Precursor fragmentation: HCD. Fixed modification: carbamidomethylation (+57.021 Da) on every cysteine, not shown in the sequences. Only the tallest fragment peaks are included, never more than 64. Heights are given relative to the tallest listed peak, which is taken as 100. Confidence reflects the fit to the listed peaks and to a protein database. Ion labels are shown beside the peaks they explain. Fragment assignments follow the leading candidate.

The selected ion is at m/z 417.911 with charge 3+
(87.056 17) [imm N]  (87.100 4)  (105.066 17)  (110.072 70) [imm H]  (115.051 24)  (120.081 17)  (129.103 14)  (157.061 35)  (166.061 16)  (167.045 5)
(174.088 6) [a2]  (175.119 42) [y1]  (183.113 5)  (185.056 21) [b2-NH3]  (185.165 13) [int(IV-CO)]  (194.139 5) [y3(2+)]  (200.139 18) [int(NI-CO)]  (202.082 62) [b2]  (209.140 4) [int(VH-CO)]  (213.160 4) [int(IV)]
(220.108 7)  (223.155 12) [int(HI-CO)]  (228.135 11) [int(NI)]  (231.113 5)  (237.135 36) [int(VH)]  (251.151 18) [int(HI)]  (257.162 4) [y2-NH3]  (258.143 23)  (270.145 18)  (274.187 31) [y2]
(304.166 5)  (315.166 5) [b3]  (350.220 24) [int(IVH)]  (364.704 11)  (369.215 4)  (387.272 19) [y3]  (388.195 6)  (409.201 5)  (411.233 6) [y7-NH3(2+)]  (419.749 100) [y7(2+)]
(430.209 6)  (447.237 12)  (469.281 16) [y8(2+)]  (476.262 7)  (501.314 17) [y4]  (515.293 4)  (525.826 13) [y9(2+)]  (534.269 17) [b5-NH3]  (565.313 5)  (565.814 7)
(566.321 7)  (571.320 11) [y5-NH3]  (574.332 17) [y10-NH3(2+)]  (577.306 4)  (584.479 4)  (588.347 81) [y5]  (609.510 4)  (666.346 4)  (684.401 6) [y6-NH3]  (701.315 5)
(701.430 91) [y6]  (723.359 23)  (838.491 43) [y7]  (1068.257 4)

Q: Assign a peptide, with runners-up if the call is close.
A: SNIVHISNLVR
Confidence in the match: confident

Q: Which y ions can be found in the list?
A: y1, y2, y3, y4, y5, y6, y7, y8 and y9.